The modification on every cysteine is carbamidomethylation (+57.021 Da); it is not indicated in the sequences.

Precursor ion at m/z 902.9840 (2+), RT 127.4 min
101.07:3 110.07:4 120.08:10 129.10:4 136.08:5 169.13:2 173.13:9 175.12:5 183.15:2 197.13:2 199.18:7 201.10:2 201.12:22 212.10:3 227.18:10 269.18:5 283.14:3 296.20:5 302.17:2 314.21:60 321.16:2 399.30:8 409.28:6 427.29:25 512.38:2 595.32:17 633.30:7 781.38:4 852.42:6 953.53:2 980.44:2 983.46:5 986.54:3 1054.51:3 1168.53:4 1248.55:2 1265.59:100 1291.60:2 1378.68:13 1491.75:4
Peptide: SILIIPNAMAADSGLYR
Est. probability: 99%
Mods: none; Elemental formula: C80H133N21O24S; Theoretical neutral mass: 1803.9553 Da; Matched intensity: 88%; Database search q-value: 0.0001; From protein: CD226 antigen (Cd226, Q8K4F0)
Marked peaks: y12 1265.59 | b3 314.21 | b4 427.29 | b2 201.12 | y5 595.32 | y13 1378.68 | internal IL 227.18 | a2 173.13 | a4 399.30 | internal IL-CO 199.18 | y12(2+) 633.30 | y8 852.42 | b4-H2O 409.28 | imm. Y 136.08 | y9 983.46 | y1 175.12 | b3-H2O 296.20 | y14 1491.75 | y7 781.38 | y11 1168.53 | internal PN 212.10 | y10 1054.51 | internal PNA 283.14 | y12-NH3 1248.55 | y2-NH3 321.16

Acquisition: Species of origin: Mus musculus. The peptides come from proteins digested with trypsin.